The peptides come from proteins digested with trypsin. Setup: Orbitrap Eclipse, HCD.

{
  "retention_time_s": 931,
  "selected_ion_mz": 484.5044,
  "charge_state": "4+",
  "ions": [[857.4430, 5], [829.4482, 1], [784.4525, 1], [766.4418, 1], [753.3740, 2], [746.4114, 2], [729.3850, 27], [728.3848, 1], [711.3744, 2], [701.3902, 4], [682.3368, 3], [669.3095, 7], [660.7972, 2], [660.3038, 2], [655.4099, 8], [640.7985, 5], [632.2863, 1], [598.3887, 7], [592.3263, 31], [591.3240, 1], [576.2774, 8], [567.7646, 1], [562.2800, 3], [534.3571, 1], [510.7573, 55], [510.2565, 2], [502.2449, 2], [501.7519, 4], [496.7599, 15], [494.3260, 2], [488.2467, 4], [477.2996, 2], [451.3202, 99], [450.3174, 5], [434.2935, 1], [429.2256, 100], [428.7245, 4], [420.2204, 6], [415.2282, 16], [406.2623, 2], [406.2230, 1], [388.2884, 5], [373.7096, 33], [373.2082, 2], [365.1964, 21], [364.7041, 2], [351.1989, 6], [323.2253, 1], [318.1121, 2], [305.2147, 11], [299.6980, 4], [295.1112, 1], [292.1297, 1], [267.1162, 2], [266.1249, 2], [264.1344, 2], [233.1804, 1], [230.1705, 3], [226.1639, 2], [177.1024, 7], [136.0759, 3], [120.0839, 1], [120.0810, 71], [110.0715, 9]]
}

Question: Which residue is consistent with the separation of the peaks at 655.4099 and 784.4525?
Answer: Subtraction gives 129.0426, which matches the residue mass of glutamate (E) (129.0426).

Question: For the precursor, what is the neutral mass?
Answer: From (m/z − 1.00728) × 4 we get 1933.988 Da.

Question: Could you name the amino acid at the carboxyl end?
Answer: K, that is, lysine.

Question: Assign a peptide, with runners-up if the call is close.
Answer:
- (tmtpro)-TADHQYMEGFK(tmtpro) (0.99)

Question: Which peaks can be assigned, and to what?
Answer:
110.0715: imm(H)
120.0810: imm(F)
136.0759: imm(Y)
226.1639: y1²⁺
264.1344: int. QY-CO
266.1249: int. HQ
267.1162: int. YM-CO
292.1297: int. QY
295.1112: int. YM
299.6980: y2²⁺
305.2147: tag ion
318.1121: int. MEG
365.1964: b4²⁺
406.2623: b1
420.2204: b5-H2O²⁺
429.2256: b5²⁺
434.2935: y1-NH3
451.3202: y1
477.2996: b2
501.7519: b6-H2O²⁺
502.2449: b6-NH3²⁺
510.7573: b6²⁺
567.7646: b7-NH3²⁺
576.2774: b7²⁺
592.3263: b3
598.3887: y2
632.2863: b8-NH3²⁺
640.7985: b8²⁺
655.4099: y3
660.3038: b9-H2O²⁺
660.7972: b9-NH3²⁺
669.3095: b9²⁺
701.3902: a4
711.3744: b4-H2O
729.3850: b4
766.4418: y4-H2O
784.4525: y4
829.4482: a5
857.4430: b5

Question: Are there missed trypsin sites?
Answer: Zero.